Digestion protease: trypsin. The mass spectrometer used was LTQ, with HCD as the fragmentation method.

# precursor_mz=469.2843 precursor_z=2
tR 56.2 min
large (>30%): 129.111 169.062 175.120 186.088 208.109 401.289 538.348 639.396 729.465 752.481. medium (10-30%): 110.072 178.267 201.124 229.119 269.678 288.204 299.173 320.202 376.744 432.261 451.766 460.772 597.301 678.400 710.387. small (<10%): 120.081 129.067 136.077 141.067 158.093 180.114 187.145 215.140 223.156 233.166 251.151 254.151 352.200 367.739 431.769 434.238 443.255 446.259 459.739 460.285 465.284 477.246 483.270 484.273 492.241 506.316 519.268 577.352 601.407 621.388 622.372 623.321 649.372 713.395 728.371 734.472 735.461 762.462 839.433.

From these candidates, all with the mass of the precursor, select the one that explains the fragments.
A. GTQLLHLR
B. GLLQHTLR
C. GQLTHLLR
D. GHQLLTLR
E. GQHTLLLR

Candidate C. Matched b and y ions per candidate: 4 for A, 2 for B, 11 for C, 2 for D and 6 for E.

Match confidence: confident, 99%
Peak labels: y5 = 639.396 | y6 = 752.481 | b2 = 186.088 | y4 = 538.348 | y1 = 175.120 | b2-NH3 = 169.062 | y3 = 401.289 | y2 = 288.204 | y5^2 = 320.202 | y4^2 = 269.678 | y7-NH3^2 = 432.261 | y6^2 = 376.744 | imm H = 110.072 | parent-NH3^2 = 460.772 | b3 = 299.173 | int LT = 215.140 | int LTH = 352.200 | int LT-CO = 187.145 | y7-H2O^2 = 431.769 | a2 = 158.093 | int LTHL = 465.284 | y6-H2O = 734.472 | y5-H2O = 621.388 | y5-NH3 = 622.372 | y6-NH3 = 735.461 | y6-H2O^2 = 367.739 | int HL-CO = 223.156 | b5-H2O = 519.268 | int HL = 251.151